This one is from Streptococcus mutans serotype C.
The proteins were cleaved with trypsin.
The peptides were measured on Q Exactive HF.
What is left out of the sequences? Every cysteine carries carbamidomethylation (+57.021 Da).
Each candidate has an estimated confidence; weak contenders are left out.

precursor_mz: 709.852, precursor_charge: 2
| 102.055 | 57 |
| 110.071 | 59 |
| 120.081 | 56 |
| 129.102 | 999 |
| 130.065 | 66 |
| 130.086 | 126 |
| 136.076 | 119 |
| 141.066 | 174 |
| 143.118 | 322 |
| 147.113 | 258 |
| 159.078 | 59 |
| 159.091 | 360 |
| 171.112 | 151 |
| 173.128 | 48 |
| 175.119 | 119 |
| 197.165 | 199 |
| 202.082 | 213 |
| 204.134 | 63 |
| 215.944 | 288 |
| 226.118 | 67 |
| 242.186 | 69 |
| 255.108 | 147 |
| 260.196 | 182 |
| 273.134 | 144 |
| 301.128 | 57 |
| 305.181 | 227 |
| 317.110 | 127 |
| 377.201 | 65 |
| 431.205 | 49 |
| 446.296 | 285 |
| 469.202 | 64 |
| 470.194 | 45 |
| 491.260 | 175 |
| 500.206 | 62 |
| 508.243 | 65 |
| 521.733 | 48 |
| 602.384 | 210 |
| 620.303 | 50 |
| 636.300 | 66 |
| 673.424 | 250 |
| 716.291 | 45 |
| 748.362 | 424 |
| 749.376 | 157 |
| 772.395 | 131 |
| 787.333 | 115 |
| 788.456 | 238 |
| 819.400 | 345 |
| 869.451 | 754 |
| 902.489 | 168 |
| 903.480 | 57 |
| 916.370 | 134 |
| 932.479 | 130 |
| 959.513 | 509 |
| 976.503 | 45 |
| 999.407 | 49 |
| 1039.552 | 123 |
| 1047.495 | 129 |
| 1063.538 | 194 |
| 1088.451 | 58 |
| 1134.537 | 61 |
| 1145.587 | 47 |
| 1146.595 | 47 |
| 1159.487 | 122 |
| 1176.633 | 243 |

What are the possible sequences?
GLNSDLAGAEWTGK
How sure: 0.99
Competing matches: n/a

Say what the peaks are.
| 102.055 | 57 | immonium E
| 110.071 | 59 | unassigned
| 120.081 | 56 | unassigned
| 129.102 | 999 | y1-H2O
| 130.065 | 66 | unassigned
| 130.086 | 126 | y1-NH3
| 136.076 | 119 | unassigned
| 141.066 | 174 | unassigned
| 143.118 | 322 | a2
| 147.113 | 258 | y1
| 159.078 | 59 | unassigned
| 159.091 | 360 | immonium W
| 171.112 | 151 | b2
| 173.128 | 48 | unassigned
| 175.119 | 119 | unassigned
| 197.165 | 199 | unassigned
| 202.082 | 213 | unassigned
| 204.134 | 63 | y2
| 215.944 | 288 | unassigned
| 226.118 | 67 | unassigned
| 242.186 | 69 | unassigned
| 255.108 | 147 | unassigned
| 260.196 | 182 | unassigned
| 273.134 | 144 | unassigned
| 301.128 | 57 | unassigned
| 305.181 | 227 | y3
| 317.110 | 127 | int(NSD)
| 377.201 | 65 | unassigned
| 431.205 | 49 | unassigned
| 446.296 | 285 | unassigned
| 469.202 | 64 | b5-H2O
| 470.194 | 45 | b5-NH3
| 491.260 | 175 | y4
| 500.206 | 62 | unassigned
| 508.243 | 65 | unassigned
| 521.733 | 48 | unassigned
| 602.384 | 210 | unassigned
| 620.303 | 50 | y5
| 636.300 | 66 | unassigned
| 673.424 | 250 | unassigned
| 716.291 | 45 | unassigned
| 748.362 | 424 | y7
| 749.376 | 157 | unassigned
| 772.395 | 131 | unassigned
| 787.333 | 115 | unassigned
| 788.456 | 238 | unassigned
| 819.400 | 345 | y8
| 869.451 | 754 | unassigned
| 902.489 | 168 | unassigned
| 903.480 | 57 | unassigned
| 916.370 | 134 | unassigned
| 932.479 | 130 | y9
| 959.513 | 509 | unassigned
| 976.503 | 45 | unassigned
| 999.407 | 49 | unassigned
| 1039.552 | 123 | unassigned
| 1047.495 | 129 | y10
| 1063.538 | 194 | unassigned
| 1088.451 | 58 | unassigned
| 1134.537 | 61 | y11
| 1145.587 | 47 | unassigned
| 1146.595 | 47 | unassigned
| 1159.487 | 122 | unassigned
| 1176.633 | 243 | unassigned

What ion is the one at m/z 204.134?
The peak at m/z 204.134 comes from y2, that is, the last 2 residues (GK), charge 1+.

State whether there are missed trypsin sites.
There are none.

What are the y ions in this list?
y1, y2, y3, y4, y5, y7, y8, y9, y10 and y11.

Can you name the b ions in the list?
b2.